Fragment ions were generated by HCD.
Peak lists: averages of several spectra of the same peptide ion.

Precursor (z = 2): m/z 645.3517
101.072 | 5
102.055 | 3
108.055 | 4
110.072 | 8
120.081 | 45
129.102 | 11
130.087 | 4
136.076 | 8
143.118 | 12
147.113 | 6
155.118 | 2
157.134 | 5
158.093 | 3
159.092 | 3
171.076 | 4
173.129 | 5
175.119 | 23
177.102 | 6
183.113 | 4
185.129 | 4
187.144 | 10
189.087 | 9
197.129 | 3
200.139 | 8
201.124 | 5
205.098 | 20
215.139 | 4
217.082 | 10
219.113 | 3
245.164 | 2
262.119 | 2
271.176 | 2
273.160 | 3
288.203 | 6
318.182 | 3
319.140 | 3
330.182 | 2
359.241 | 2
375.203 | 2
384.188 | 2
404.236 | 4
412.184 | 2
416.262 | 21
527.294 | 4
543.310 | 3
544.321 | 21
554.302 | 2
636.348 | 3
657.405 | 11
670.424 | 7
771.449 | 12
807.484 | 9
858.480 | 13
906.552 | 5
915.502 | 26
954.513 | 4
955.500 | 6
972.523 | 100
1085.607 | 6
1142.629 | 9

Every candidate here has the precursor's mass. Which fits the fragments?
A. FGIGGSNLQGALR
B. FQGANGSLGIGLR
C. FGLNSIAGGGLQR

FGIGGSNLQGALR, listed as A. The counts of b and y ions that match are 16 for A, 3 for B and 10 for C.

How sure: 0.99
Annotated peaks:
  972.523 y10
  120.081 immonium F
  915.502 y9
  175.119 y1
  544.321 y5
  416.262 y4
  205.098 b2
  858.480 y8
  771.449 y7
  657.405 y6
  1142.629 y12
  288.203 y2
  955.500 y10-NH3
  1085.607 y11
  177.102 a2
  101.072 immonium Q
  157.134 internal-AL-CO
  954.513 y10-H2O
  185.129 internal-AL
  527.294 y5-NH3
  636.348 p-H2O(2+)
  543.310 y11(2+)
  158.093 y1-NH3
  318.182 b3
  359.241 y3
  375.203 b4
  271.176 y2-NH3